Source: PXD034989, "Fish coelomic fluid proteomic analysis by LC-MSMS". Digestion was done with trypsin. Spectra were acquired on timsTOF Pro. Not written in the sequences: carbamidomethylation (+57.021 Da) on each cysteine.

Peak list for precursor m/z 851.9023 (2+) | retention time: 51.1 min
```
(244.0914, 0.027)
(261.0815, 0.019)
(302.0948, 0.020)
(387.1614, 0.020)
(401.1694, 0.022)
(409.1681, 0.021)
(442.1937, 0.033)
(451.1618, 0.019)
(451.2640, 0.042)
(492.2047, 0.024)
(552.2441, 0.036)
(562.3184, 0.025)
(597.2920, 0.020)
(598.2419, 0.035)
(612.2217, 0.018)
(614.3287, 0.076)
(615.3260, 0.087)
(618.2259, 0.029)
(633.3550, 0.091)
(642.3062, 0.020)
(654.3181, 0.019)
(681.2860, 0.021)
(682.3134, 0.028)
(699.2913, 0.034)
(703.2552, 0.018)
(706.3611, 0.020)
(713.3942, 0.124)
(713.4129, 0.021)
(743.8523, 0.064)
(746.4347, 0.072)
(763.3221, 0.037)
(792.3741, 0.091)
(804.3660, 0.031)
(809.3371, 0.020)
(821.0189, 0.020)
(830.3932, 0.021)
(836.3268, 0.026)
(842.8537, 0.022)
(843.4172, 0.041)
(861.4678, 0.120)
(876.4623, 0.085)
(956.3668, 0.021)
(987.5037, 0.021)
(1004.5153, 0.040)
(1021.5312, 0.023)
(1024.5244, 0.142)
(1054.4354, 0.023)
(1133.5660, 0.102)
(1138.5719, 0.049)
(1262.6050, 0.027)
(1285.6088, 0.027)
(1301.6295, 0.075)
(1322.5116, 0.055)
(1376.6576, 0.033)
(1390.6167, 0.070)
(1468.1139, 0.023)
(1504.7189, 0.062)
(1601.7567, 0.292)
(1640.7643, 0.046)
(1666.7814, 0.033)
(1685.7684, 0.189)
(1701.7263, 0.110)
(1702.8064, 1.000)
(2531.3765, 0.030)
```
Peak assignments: {"y3": 451.2640, "y4": 614.3287, "y5": 713.3942, "y6": 876.4623, "y7": 1004.5153, "y8": 1133.5660, "y10": 1376.6576, "y11": 1504.7189, "y12": 1601.7567, "b4": 442.1937, "b6": 699.2913, "y4-NH3": 597.2920, "y7-NH3": 987.5037, "y11-H2O++": 743.8523, "y12-H2O++": 792.3741, "b5-H2O": 552.2441, "b6-H2O": 681.2860, "b7-H2O": 809.3371, "precursor": 1702.8064, "int(PQDQE)": 598.2419}
Likeliest peptide: TPQDQEQYVYLYR (prob. 0.99)
Modifications: none; Explained intensity: 54%; Bond coverage: 10 of 12; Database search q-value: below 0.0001; Precursor neutral mass: 1701.790 Da; Order not fixed by the main ion series: L11-R13
Likely co-fragmented peptide: GDEVYNYDIATQSVK/2 at m/z 851.40, with b4 401.1694, y5 562.3184, y6 633.3550, y7 746.4347, y8 861.4678, b8 956.3668, y9 1024.5244, y10 1138.5719, y11 1301.6295